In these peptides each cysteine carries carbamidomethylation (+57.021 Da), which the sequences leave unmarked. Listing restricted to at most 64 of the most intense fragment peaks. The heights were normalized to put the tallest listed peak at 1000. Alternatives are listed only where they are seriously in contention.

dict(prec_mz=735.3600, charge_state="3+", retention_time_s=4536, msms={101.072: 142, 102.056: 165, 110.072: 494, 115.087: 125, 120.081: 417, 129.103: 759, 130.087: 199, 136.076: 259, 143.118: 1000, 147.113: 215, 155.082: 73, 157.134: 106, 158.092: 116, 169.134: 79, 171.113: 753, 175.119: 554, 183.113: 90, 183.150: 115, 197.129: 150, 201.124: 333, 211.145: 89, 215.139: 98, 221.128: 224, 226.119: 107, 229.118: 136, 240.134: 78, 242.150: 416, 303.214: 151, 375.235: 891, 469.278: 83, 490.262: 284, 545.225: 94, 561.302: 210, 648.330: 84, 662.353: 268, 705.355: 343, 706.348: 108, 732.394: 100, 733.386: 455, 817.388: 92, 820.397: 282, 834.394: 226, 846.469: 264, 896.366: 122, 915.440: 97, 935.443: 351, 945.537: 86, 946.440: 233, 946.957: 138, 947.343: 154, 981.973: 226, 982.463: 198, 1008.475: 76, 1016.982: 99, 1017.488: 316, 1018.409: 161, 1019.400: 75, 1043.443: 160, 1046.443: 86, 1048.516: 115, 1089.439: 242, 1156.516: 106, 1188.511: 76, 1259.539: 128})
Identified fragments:
ion	m/z
y1 +R	175.119
y3 +LS	375.235
y4 +N(+0.98)	490.262
y5 +A	561.302
y6 +T	662.353
y7 +A	733.386
y8 +I	846.469
y9 +V	945.537
y18 2+	981.973
y19 2+ +A	1017.488
b2 +AV	171.113
b3 +A	242.150
b12	1259.539
y1-NH3	158.092
y19-H2O 2+	1008.475
a2	143.118
int(LS-H2O)	183.113
int(LS)	201.124
int(N(+0.98)L)	229.118
imm(Q)	101.072
imm(E)	102.056
Candidate: AVAAGNSCRQEDVIATAN(+0.98)LSR
Match probability: 0.99
Modifications: deamidation on N18
Calculated mass: 2203.0651 Da
Explained intensity: 48%
Measured neutral mass: 2203.058 Da

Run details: Species of origin: Homo sapiens. Recorded for this sample: material: peripheral blood mononuclear cells; treatment: untreated control; extract: cytoplasmic proteins; method: LC-MS/MS, Q Exactive. The proteins underwent trypsin digestion. MS/MS fragmentation: HCD.